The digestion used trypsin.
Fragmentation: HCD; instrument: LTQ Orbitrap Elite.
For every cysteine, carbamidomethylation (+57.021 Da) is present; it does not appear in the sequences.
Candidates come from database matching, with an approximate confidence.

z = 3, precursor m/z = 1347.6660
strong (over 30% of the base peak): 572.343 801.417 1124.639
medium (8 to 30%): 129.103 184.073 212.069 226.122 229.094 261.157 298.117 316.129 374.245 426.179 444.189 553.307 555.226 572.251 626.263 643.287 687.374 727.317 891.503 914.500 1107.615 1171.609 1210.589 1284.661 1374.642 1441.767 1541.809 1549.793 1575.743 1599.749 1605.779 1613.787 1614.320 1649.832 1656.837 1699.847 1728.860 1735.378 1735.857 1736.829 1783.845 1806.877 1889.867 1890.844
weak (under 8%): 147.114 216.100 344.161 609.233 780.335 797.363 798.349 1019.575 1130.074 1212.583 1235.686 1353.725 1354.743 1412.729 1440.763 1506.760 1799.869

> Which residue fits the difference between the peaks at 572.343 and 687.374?
The separation is 115.031, consistent with aspartate (D) at residue mass 115.027.

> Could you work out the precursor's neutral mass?
(m/z − 1.00728) × 3 = 4039.976 Da.

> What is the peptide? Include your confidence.
NNSQQATAQSTSRPQPSPAFNTADTSTQPIINDPTLNK, probability 0.99

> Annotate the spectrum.
y1-H2O: 129.103
y1: 147.114
b2-NH3: 212.069
internal SQ: 216.100
internal PQ: 226.122
b2: 229.094
y2: 261.157
b3-H2O: 298.117
b3: 316.129
internal SQQ: 344.161
y3: 374.245
b4-H2O: 426.179
b4: 444.189
b5-NH3: 555.226
b5: 572.251
y5: 572.343
b6-NH3: 626.263
b6: 643.287
y6: 687.374
b7-NH3: 727.317
b8-H2O: 797.363
b8-NH3: 798.349
y7: 801.417
y8: 914.500
y10-NH3: 1107.615
y10: 1124.639
y23-H2O²⁺: 1212.583
y11-NH3: 1235.686
y12: 1353.725
b13: 1374.642
y13: 1440.763
y13 M+1: 1441.767
y14: 1541.809
y29²⁺: 1549.793
b15: 1599.749
y30²⁺: 1613.787
y15: 1656.837
y32²⁺: 1699.847
y33²⁺: 1735.378
b17: 1783.845